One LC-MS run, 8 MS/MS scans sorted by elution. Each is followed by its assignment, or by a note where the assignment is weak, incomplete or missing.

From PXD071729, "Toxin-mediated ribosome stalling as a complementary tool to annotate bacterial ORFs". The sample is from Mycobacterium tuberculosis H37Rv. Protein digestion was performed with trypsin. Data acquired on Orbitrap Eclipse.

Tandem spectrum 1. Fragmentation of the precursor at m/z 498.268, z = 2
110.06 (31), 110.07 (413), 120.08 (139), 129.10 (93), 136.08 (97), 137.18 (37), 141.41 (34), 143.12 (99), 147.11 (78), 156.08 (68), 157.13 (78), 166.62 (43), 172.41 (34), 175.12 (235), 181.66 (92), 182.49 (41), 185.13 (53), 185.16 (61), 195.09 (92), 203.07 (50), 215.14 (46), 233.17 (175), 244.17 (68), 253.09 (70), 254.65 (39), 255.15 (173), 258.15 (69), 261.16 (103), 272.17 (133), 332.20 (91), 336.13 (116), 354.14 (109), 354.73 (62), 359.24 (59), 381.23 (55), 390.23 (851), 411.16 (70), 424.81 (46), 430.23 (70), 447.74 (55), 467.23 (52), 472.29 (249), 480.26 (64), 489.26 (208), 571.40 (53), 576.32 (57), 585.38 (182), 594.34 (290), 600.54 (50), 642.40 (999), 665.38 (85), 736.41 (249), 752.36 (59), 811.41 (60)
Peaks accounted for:
110.07 imm(H)
175.12 y1
195.09 int. HG
253.09 int. DH
255.15 y2-17
258.15 int. GLS
272.17 y2
336.13 b3-18
354.14 b3
381.23 y7-18(2+)
390.23 y7(2+)
411.16 b4
447.74 y8(2+)
472.29 y4
489.26 p-18(2+)
585.38 y5
642.40 y6
Best match: TDHGLSLPR 99%
Order not fixed by the main ion series: S6-L7

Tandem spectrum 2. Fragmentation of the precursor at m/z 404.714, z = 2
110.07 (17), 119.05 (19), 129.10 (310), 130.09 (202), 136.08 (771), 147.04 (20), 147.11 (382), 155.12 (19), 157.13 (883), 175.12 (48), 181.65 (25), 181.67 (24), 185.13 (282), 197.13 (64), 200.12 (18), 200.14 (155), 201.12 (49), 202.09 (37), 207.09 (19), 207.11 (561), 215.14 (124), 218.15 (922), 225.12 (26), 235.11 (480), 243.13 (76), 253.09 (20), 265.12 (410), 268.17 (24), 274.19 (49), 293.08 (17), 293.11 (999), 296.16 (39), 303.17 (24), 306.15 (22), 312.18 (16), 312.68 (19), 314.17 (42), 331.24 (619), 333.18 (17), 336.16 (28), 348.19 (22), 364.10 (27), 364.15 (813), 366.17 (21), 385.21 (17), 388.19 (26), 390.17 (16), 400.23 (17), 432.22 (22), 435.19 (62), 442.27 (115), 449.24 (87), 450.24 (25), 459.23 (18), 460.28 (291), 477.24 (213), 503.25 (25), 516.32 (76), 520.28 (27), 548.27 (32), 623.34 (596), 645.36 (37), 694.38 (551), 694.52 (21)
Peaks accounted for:
129.10 y1-18
130.09 y1-17
136.08 imm(Y)
147.11 y1
207.11 a2
235.11 b2
314.17 y6-18(2+)
333.18 y3
459.23 b4-17
645.36 y6
Best match: YAQLADK 50% or YAQLDAK 30%
Apparently also in the isolation window: LAYEIAK, charge 2, m/z 404.23; its peaks: b2 185.13, y2 218.15, y3 331.24, b3 348.19, y4 460.28, b4 477.24, y5 623.34, y6 694.38

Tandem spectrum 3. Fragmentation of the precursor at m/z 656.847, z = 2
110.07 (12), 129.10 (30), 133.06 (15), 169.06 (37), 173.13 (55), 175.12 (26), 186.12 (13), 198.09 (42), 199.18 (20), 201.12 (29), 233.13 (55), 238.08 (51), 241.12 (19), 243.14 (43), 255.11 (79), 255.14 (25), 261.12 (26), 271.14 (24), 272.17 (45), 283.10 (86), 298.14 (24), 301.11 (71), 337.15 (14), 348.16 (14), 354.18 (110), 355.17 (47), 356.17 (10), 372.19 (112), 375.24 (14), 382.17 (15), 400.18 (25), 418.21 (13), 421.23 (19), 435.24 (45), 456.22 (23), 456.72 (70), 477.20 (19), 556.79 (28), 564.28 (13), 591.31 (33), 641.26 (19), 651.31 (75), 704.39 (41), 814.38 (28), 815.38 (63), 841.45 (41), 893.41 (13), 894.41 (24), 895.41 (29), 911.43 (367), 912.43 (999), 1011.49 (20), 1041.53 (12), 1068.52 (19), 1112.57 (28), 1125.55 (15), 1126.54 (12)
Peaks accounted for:
110.07 imm(H)
173.13 a2
175.12 y1
201.12 b2
375.24 y3
421.23 y7(2+)
556.79 y10(2+)
591.31 y5
704.39 y6
841.45 y7
1041.53 y9
1112.57 y10
Best match: SIAEAHLTDVTR 90%
Order not fixed by the main ion series: S1-I2, E4-A5, T8-D9, V10-T11
Apparently also in the isolation window: EGGGVPYSEYPR, charge 2, m/z 655.80; its peaks: y2 272.17, b4 301.11, b5 400.18, y3 435.24, y4 564.28, y5 651.31, y6 814.38, y7 911.43

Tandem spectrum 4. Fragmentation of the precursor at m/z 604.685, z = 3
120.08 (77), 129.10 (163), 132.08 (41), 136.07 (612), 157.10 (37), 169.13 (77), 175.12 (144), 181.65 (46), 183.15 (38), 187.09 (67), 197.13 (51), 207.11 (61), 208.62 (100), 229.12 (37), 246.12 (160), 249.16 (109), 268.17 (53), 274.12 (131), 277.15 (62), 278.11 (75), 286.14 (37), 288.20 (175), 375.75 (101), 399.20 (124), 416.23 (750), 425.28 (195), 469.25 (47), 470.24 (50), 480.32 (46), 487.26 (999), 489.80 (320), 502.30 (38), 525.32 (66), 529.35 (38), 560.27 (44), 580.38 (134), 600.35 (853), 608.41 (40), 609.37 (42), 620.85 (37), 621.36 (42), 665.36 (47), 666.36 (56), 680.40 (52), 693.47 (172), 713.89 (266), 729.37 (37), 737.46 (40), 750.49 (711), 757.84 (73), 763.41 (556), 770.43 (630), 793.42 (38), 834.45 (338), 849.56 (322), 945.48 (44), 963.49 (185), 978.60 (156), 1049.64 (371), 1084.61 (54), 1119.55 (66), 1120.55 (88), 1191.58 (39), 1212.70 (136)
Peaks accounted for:
129.10 int. GV-28
136.07 imm(Y)
157.10 int. GV
175.12 y1
208.62 y4(2+)
229.12 int. VE
249.16 int. YI-28
277.15 int. YI
286.14 int. GVE
375.75 b8(2+)
399.20 y4-17
416.23 y4
425.28 b9(2+)
469.25 y5-18
470.24 y5-17
480.32 int. PIIGV
487.26 y5
489.80 b10(2+)
525.32 b11(2+)
580.38 b6
600.35 y6
693.47 b7
750.49 b8
763.41 y7
834.45 y8
849.56 b9
945.48 y9-18
963.49 y9
978.60 b10
1049.64 b11
1212.70 b12
Best match: AGIKPIIGVEAYIAPGSR 99%
Order not fixed by the main ion series: A1-I6, P15-S17

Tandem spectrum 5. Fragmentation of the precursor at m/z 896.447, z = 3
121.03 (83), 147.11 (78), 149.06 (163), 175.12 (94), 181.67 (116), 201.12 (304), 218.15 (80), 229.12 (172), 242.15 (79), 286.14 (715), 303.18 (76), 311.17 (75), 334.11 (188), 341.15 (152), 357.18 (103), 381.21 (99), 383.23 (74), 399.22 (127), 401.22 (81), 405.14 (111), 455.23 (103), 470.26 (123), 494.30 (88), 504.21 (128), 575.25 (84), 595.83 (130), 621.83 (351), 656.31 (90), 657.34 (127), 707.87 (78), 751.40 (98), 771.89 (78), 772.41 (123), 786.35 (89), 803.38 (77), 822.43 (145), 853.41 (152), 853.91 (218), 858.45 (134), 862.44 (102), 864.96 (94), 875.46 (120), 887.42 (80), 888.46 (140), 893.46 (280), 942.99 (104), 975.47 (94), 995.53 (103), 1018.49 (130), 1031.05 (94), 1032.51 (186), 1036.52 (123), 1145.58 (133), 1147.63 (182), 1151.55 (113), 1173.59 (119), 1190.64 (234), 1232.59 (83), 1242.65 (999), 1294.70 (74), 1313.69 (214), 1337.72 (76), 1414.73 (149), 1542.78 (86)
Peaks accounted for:
147.11 y1
201.12 a2
218.15 y2
229.12 b2
242.15 int. GLA
286.14 b3
334.11 int. AM(ox)D
357.18 int. DAVA
381.21 y3
399.22 b4
405.14 int. AM(ox)DA
470.26 b5
494.30 y4
621.83 y12(2+)
657.34 y13(2+)
707.87 y14(2+)
751.40 y7
771.89 y16(2+)
822.43 y17(2+)
888.46 y8
893.46 y19(2+)
942.99 y20(2+)
1032.51 y10
1242.65 y12
1313.69 y13
1414.73 y14
1542.78 y16
Best match: DLGLAM(ox)DAVAATGATAPLGSHAADIYAK 99%
Order not fixed by the main ion series: D1-L2, M6-A8, G13-A14, P17-L18, G19-S20, A22-D24

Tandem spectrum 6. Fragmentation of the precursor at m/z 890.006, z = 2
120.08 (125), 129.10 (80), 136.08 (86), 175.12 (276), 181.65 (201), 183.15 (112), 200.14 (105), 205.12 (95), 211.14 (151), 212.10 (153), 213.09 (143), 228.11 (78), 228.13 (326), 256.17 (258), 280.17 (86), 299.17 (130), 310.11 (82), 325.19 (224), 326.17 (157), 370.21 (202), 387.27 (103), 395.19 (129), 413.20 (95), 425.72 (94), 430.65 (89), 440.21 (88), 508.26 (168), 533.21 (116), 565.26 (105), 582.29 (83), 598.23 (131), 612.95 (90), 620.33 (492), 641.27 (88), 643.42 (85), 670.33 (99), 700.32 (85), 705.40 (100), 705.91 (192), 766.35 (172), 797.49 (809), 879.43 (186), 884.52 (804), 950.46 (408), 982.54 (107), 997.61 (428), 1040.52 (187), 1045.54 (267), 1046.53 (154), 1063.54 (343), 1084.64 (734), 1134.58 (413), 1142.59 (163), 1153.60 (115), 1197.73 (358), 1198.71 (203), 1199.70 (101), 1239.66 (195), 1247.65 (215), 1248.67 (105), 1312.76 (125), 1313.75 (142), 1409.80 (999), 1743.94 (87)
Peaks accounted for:
175.12 y1
183.15 int. PI-28
200.14 int. LN-28
211.14 int. PI
212.10 int. NP
213.09 int. PD
228.13 int. LN
256.17 b3
299.17 int. ALN
325.19 int. LNP
326.17 int. PDL
370.21 b4
387.27 y3
413.20 int. PDLS
440.21 int. LNPD
565.26 b6-17
582.29 b6
705.40 y13(2+)
797.49 y7
884.52 y8
997.61 y9
1084.64 y10
1197.73 y11
1312.76 y12
1409.80 y13
Best match: AALNPDLSLSPIAEVIR 99%
Order not fixed by the main ion series: A1-L3, P11-E14, V15-I16

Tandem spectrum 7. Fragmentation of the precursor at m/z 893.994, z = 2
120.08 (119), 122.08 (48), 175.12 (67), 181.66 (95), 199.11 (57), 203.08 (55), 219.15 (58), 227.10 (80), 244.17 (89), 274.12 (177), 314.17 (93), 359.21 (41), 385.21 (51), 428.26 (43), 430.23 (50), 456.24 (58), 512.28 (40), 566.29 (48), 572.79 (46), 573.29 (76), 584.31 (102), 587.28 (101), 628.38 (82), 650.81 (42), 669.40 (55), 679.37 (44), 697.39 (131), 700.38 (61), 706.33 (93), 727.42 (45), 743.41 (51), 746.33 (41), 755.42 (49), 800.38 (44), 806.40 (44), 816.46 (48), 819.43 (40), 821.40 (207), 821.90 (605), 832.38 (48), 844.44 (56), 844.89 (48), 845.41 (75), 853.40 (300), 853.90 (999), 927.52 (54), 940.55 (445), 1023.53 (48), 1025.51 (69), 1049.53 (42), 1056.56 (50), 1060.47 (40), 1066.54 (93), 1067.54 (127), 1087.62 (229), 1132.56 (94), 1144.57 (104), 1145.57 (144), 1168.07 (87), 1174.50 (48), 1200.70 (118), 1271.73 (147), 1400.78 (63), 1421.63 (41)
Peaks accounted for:
120.08 imm(F)
203.08 b2
244.17 y2
274.12 b3
314.17 int. ALE
385.21 int. AALE
587.28 b6
755.42 y8-17
940.55 y10
1087.62 y11
1200.70 y12
1271.73 y13
1400.78 y14
Best match: MAALEALFPAVTASGIPK 90%
Order not fixed by the main ion series: M1-A2, P9-I16, P17-K18

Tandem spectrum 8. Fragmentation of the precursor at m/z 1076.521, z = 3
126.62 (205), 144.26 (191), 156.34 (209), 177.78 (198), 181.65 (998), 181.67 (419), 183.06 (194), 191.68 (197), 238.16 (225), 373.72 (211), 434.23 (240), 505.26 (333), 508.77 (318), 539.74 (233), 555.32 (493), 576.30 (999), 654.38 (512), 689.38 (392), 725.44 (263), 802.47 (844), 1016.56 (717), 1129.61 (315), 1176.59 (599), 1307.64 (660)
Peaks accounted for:
434.23 y4
505.26 y5
555.32 b6
576.30 y6
654.38 b7
689.38 y7
802.47 y8
1016.56 b11
1129.61 b12
1176.59 y11
1307.64 y12
Best match: TPTIAAVAGYALGGGC(cam)ELAM(ox)MC(cam)DVLIAADTAK 90%
Order not fixed by the main ion series: T1-A6, A8-A11, G13-M20, C22-V24, D29-K32